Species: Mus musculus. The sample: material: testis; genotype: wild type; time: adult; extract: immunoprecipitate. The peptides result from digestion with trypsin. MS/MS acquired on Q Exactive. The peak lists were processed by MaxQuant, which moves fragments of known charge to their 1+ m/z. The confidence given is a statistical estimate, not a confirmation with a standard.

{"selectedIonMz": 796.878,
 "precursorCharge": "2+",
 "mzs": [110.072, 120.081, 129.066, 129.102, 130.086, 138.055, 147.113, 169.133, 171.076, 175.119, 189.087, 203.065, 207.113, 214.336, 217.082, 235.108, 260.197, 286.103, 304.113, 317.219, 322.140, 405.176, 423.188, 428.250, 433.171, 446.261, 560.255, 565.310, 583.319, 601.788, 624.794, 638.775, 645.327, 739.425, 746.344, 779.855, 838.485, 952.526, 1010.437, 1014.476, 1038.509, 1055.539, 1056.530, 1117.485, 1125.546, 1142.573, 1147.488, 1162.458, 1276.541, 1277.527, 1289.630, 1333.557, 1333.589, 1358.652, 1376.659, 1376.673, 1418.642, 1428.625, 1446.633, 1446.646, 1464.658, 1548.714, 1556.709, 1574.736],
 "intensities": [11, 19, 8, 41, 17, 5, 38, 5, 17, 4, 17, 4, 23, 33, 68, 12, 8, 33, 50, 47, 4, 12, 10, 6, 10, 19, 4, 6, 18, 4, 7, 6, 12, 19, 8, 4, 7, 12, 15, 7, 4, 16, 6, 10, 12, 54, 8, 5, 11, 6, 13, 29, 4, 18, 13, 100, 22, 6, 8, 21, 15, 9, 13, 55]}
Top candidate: TDSFSCNVRHEGLK (confidence 99%)
Molecular formula: C66H105N21O23S; Theoretical neutral mass: 1591.7413 Da; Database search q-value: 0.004; Neutral mass: 1591.741 Da
Fragment ions:
147.113	y_1 +K
260.197	y_2 +L
317.219	y_3 +G
446.261	y_4 +E
583.319	y_5 +H
739.425	y_6 +R
838.485	y_7 +V
952.526	y_8 +N
1055.539	y_9 +C
1142.573	y_10 +S
1289.630	y_11 +F
645.327	y_11++
1376.673	y_12 +S
217.082	b_2 +TD
304.113	b_3 +S
1010.437	b_9
1147.488	b_10 +H
1276.541	b_11 +E
638.775	b_11++
1333.557	b_12 +G
1446.646	b_13 +L
129.102	y_1-H2O
130.086	y_1-NH3
428.250	y_4-H2O
565.310	y_5-H2O
1038.509	y_9-NH3
1125.546	y_10-NH3
1358.652	y_12-H2O
286.103	b_3-H2O
433.171	b_4-H2O
1428.625	b_13-H2O
189.087	a_2
1418.642	a_13
203.065	internal-DS
207.113	internal-SF-CO
235.108	internal-SF
322.140	internal-SFS
110.072	imm(H)
120.081	imm(F)